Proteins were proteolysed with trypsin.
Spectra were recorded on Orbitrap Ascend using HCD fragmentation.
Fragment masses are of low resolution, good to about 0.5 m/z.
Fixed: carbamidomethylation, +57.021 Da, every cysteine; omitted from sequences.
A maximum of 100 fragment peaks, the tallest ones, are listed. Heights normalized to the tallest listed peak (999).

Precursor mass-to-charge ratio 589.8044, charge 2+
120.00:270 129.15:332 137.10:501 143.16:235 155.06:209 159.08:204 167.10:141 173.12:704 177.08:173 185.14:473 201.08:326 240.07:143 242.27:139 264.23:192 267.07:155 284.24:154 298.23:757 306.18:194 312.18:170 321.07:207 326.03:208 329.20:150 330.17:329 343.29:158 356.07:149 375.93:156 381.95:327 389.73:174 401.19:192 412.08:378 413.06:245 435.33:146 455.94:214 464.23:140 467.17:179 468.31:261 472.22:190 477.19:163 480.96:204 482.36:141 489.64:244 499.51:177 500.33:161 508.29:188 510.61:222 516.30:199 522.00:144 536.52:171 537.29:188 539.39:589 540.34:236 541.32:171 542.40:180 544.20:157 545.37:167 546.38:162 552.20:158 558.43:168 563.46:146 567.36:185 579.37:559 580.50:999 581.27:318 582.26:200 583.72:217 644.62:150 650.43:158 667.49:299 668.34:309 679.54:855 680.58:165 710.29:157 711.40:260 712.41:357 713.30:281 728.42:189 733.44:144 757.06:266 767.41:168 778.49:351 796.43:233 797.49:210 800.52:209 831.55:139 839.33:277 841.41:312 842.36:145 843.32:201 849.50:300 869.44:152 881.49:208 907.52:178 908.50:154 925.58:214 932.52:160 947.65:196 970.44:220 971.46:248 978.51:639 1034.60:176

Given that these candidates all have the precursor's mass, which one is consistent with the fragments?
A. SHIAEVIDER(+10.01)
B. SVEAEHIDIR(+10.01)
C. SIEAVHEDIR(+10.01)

SIEAVHEDIR(+10.01), candidate C.

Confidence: very strong, 99%
Explained peaks:
- parent-H2O++, 580.50
- y5+, 679.54
- y2+, 298.23
- a2+, 173.12
- y8+, 978.51
- y1+, 185.14
- y6+, 778.49
- b3+, 330.17
- b2+, 201.08
- y7+, 849.50
- b8+, 881.49
- b4+, 401.19
- y4+, 542.40
- y6++, 389.73
- b3-H2O+, 312.18
- y5+ M+1, 680.58
- y1-H2O+, 167.10